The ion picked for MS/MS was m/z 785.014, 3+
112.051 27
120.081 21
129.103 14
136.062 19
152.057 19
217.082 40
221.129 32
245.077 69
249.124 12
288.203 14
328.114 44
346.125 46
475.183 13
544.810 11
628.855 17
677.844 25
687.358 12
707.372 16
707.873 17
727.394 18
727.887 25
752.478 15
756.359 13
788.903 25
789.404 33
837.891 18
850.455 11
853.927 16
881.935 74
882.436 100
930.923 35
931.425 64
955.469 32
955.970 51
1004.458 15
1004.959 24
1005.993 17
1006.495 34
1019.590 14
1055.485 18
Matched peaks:
* 288.20 = y(2) +LR
* 850.46 = y(7)
* 756.36 = y(13)(2+)
* 837.89 = y(14)(2+) +Y
* 930.92 = y(16)(2+) +GE
* 1004.46 = y(17)(2+) +F
* 245.08 = b(2) +DE
* 346.13 = b(3) +T
* 752.48 = y(7)-H3PO4
* 707.37 = y(13)-H3PO4(2+)
* 788.90 = y(14)-H3PO4(2+)
* 881.94 = y(16)-H3PO4(2+)
* 955.47 = y(17)-H3PO4(2+)
* 1005.99 = y(18)-H3PO4(2+)
* 328.11 = b(3)-H2O
* 475.18 = b(4)-H2O
* 217.08 = a(2)
* 221.13 = internal TF-CO
* 249.12 = internal TF
* 120.08 = Imm-F
* 707.87 = y(13)-H3PO4(2+) iso1
* 789.40 = y(14)-H3PO4(2+) iso1
* 882.44 = y(16)-H3PO4(2+) iso1
* 931.43 = y(16)(2+) iso1
* 955.97 = y(17)-H3PO4(2+) iso1
* 1004.96 = y(17)(2+) iso1
* 1006.50 = y(18)-H3PO4(2+) iso1
Leading candidate: DETFGEYSDSDEKPLKGS(+79.97)LR
Confidence: 0.90
Molecular formula: C97H150N25O41P; Theoretical neutral mass: 2352.0159 Da; Share of listed intensity explained: 79%; Backbone bonds with an ion: 7 of 19; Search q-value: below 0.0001; Protein match: Neural cell adhesion molecule L1-like protein (CHL1, O00533); Residues: 1130-1149; Organism: Homo sapiens; Order taken from the database: D1-E2, G5-E6, S8-K13, P14-S18, L19-R20

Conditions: This sample is of Homo sapiens origin. Experimental condition: material: brain tissue, entorhinal cortex; clinical group: Alzheimer's disease (Braak stage III-IV); extract: Fe(III)-IMAC phosphopeptide enrichment. Peptides were produced with trypsin as the protease. Precursors were fragmented using HCD; instrument: Q Exactive HF.